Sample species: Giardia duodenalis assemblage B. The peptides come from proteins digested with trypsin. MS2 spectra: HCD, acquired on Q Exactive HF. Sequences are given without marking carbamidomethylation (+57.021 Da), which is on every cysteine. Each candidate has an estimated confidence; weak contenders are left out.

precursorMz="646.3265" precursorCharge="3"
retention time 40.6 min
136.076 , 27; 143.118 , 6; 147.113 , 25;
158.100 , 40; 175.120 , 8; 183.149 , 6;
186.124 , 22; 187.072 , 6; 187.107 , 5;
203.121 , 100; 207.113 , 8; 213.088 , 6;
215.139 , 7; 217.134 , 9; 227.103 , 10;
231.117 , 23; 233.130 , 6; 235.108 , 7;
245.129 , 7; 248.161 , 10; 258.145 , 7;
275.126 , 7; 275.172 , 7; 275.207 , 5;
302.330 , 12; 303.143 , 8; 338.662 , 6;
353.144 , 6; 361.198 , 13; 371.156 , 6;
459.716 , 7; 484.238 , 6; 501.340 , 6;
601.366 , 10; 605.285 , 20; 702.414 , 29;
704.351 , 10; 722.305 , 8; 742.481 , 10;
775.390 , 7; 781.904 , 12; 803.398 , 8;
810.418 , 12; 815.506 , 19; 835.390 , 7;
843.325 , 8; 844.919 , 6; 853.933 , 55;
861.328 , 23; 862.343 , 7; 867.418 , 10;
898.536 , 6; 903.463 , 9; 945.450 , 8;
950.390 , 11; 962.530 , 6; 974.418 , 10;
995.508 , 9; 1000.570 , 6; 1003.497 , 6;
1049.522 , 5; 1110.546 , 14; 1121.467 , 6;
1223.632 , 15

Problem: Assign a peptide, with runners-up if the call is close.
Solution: MVSGPELLDKYVGGSEQK (99%)

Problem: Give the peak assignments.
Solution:
136.08: immonium Y
147.11: y1
187.11: VS internal
203.12: a2
227.10: PE internal
231.12: b2
258.15: y2-NH3
275.17: y2
303.14: y6^2
371.16: SGPE internal
605.29: y6
704.35: y7
781.90: y14^2
810.42: y15^2
844.92: y16-H2O^2
853.93: y16^2
867.42: y8
903.46: y17^2
995.51: y9
1110.55: y10
1223.63: y11

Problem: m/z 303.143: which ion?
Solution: The peak at m/z 303.143 belongs to y6^2, i.e. the last 6 residues (GGSEQK), charge 2+.